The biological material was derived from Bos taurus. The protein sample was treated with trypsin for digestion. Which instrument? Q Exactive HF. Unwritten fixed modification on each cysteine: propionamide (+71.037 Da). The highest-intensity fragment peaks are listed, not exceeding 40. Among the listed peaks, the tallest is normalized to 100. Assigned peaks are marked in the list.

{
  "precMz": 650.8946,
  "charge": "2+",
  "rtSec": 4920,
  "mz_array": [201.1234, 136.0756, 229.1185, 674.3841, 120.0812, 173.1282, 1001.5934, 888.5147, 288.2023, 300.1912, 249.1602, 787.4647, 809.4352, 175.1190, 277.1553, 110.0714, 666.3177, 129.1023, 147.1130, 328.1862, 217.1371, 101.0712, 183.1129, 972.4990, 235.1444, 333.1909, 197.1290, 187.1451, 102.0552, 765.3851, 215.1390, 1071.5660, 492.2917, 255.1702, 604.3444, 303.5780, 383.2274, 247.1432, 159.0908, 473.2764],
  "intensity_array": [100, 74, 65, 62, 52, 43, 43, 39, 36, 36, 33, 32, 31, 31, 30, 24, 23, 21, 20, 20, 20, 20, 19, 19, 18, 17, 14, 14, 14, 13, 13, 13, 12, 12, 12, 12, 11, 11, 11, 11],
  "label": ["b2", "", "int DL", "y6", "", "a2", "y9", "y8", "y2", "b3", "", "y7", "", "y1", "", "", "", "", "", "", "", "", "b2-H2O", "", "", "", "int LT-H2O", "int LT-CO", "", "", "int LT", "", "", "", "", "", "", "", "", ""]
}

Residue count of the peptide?
Peptide length = 12 residues.

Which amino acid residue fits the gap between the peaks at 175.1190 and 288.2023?
The gap is 113.0833, which matches leucine or isoleucine (L/I), residue mass 113.0841.

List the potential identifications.
SLVLTLGLTDLR - high

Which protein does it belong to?
ATP synthase mitochondrial F1 complex assembly factor 2 (ATPAF2, Q1LZ96), residues 216 to 227.

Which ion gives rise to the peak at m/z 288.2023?
The ion at m/z 288.2023 is y2, corresponding to the last 2 residues (LR), charge 1+.

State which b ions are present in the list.
b2 and b3.

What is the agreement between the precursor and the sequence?
m/z (calc) = 650.8954; error = -1.2 ppm.